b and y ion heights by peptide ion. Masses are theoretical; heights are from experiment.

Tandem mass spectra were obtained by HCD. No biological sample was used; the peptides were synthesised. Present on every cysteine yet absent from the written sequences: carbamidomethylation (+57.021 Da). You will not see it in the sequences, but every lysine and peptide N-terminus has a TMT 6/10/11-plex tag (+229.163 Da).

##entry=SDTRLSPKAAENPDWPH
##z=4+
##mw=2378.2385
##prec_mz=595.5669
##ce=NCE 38
647.69[100] "b14+++";
432.23[52] "b2";
156.08[46] "y1";
253.13[37] "y2";
576.99[27] "b12+++";
538.98[13] "b11+++";
971.03[9] "b14++";
609.34[7] "b13+++";
864.99[7] "b12++";
709.71[5] "b15+++";
807.96[5] "b11++";
317.20[4] "b1";
345.19[3] "b4++";
439.21[3] "y3";
495.96[3] "b10+++";
650.01[3] "y15+++";
445.25[2] "b6++";
472.29[2] "b9+++";
448.61[1] "b8+++";
533.28[1] "b3";
707.92[1] "b9++";
986.55[1] "b7"

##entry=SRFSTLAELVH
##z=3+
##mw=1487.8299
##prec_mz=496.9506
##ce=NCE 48
156.08[100] "y1";
461.27[18] "b6++";
496.79[15] "b7++";
404.73[12] "b5++";
561.31[11] "b8++";
992.57[8] "b7";
808.45[7] "b5";
921.54[7] "b6";
1121.62[7] "b8";
255.15[5] "y2";
237.16[3] "b2++";
473.30[3] "b2";
317.20[2] "b1";
354.21[1] "b4++";
707.40[1] "b4"

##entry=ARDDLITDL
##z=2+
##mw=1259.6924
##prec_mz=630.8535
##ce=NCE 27
565.31[100] "b8++";
344.18[21] "b4++";
507.79[14] "b7++";
457.27[13] "b6++";
348.18[7] "y3";
247.13[6] "y2";
400.73[6] "b5++";
572.34[5] "b3";
687.36[5] "b4";
913.53[5] "b6";
132.10[2] "y1";
800.45[2] "b5";
1014.58[2] "b7"

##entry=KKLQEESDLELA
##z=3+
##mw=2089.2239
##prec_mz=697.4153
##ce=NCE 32
823.49[100] "b8++";
944.55[95] "b10++";
880.03[38] "b9++";
203.14[26] "y2";
722.46[9] "b6++";
657.94[8] "b5++";
593.42[6] "b4++";
765.98[5] "b7++";
472.85[3] "b2++";
529.39[3] "b3++"